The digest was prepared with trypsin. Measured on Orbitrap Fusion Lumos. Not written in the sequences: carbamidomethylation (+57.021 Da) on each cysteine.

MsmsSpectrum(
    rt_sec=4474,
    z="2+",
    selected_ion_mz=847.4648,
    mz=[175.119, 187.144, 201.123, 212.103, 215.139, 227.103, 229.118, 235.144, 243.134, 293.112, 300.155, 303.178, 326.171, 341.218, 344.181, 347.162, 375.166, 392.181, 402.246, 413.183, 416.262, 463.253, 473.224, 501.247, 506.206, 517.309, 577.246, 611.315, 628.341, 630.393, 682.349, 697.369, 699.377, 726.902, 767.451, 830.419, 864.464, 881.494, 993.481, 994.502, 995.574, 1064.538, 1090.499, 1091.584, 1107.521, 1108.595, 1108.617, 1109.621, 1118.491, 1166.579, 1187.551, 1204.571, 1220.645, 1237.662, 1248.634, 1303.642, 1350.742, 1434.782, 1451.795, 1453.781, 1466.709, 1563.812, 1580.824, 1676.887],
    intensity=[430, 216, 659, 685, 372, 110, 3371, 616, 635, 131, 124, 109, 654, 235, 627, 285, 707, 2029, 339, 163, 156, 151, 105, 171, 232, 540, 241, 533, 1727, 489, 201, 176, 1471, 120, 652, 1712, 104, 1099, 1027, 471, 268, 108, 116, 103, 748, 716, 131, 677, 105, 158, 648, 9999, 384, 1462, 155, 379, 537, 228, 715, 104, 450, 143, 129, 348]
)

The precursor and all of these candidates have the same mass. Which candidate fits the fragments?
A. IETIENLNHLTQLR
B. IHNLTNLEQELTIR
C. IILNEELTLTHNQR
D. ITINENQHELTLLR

A - IETIENLNHLTQLR.

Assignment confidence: confident
Assigned peaks: 175.119 y1, 416.262 y3, 517.309 y4, 630.393 y5, 767.451 y6, 881.494 y7, 1108.617 y9, 1237.662 y10, 1350.742 y11, 1451.795 y12, 1580.824 y13, 243.134 b2, 344.181 b3, 1064.538 b9, 864.464 y7-NH3, 1091.584 y9-NH3, 1220.645 y10-NH3, 1563.812 y13-NH3, 326.171 b3-H2O, 215.139 a2, 473.224 internal ETIE
Another precursor seems to contribute: VEYVPNYMAPEVQR (2+, m/z 847.91): 229.118 b2, 303.178 y2, 392.181 b3, 402.246 y3, 628.341 y5, 699.377 y6, 830.419 y7, 993.481 y8, 1107.521 y9, 1204.571 y10, 1303.642 y11, 1466.709 y12